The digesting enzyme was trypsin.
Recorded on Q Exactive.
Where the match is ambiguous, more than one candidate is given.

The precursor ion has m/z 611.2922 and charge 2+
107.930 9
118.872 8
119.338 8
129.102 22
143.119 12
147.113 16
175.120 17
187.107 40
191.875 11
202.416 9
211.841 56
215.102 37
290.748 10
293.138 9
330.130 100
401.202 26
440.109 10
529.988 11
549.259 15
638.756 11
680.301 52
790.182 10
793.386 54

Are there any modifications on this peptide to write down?
The answer is no.

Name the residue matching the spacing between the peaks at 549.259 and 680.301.
It works out to 131.042, which fits methionine (M) (residue mass 131.040).

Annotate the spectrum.
175.120 (y1) | 549.259 (y5) | 680.301 (y6) | 793.386 (y7) | 215.102 (b2) | 330.130 (b3) | 187.107 (a2)

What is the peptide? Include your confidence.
{"VDDVIMTSGER": "firm, 99%"}

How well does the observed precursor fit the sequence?
Theoretical m/z 611.2926; mass error -0.7 ppm.

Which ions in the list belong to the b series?
b2 and b3.

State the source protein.
Acetyl-coenzyme A synthetase (acsA, P39062), residues 456 to 466.

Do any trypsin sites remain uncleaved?
There are none.